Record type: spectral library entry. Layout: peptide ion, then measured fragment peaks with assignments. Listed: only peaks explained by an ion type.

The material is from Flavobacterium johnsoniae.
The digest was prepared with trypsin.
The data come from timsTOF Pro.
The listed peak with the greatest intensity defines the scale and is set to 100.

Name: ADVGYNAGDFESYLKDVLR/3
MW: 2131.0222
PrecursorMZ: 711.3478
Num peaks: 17
278.116 10 int. YN
286.138 16 b3
343.161 13 b4
387.271 7 y3
488.217 7 b5-H2O
502.302 9 y4
626.344 10 y10-H2O^2
630.396 10 y5
673.302 16 b7-H2O
895.443 48 y15^2
973.495 29 y17^2
1441.728 88 y12
1512.761 50 y13
1626.815 86 y14
1789.882 58 y15
1846.898 76 y16
1945.966 100 y17
Confidence: 99%

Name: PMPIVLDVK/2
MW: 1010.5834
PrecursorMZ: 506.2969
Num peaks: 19
229.117 1 int. LD
246.178 2 y2
308.137 3 b3-H2O
328.182 3 int. VLD
343.199 3 y3-H2O
361.208 4 y3
423.291 1 int. PIVL
439.231 3 b4
457.770 2 y8^2
474.288 9 y4
538.297 2 b5
538.323 19 int. PIVLD
573.361 19 y5
651.394 2 b6
686.441 11 y6
765.487 1 y7-H2O
766.481 3 y7-NH3
783.497 100 y7
914.528 4 y8
Confidence: 99%

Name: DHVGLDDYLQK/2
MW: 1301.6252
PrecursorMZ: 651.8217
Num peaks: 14
225.094 4 a2
253.095 7 b2
352.160 21 b3
388.258 8 y3
409.184 14 b4
551.319 12 y4
637.292 4 b6
734.313 6 b7-H2O
915.386 8 b8
951.475 22 y8
1028.470 11 b9
1050.544 11 y9
1187.606 11 y10
1302.633 100 p
Confidence: 99%